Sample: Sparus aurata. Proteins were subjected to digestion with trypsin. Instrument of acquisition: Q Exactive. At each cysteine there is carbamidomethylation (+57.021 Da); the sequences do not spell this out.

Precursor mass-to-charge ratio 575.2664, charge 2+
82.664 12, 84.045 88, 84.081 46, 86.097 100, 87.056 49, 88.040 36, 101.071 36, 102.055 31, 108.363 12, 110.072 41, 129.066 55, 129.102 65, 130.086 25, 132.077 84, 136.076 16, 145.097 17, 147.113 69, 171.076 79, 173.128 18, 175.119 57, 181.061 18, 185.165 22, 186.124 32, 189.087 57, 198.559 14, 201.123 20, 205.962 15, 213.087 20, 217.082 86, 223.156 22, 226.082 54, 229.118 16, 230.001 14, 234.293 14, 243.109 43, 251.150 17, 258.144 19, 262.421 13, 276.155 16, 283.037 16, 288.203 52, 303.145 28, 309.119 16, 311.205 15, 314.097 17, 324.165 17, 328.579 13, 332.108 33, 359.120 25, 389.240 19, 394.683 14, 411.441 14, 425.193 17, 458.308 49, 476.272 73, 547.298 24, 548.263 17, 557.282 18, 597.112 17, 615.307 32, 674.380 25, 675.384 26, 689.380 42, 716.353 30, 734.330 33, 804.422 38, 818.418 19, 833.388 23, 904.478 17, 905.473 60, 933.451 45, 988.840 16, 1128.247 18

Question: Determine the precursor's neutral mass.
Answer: Neutral mass: 1148.518 Da; formula: (m/z − 1.00728) × 2.

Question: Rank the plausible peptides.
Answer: TDDENVSLEK
Confidence: confident

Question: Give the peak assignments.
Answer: 86.097 -> immonium L/I | 84.045 -> immonium E-H2O | 217.082 -> b2+ | 476.272 -> y4+ | 147.113 -> y1+ | 129.102 -> y1-H2O+ | 189.087 -> a2+ | 87.056 -> immonium N | 84.081 -> immonium K-NH3 | 933.451 -> y8+ | 689.380 -> y6+ | 88.040 -> immonium D | 332.108 -> b3+ | 102.055 -> immonium E | 130.086 -> y1-NH3+ | 359.120 -> int(DEN) | 258.144 -> y2-H2O+ | 389.240 -> y3+ | 818.418 -> y7+ | 314.097 -> b3-H2O+ | 276.155 -> y2+

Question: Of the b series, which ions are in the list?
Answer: b2 and b3.

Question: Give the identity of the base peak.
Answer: m/z 86.097 is identified as immonium L/I, representing the immonium ion of leucine or isoleucine.

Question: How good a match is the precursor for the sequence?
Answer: Calculation gives m/z 575.2671, hence an error of -1.3 ppm.

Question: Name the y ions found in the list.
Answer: y1, y2, y3, y4, y6, y7 and y8.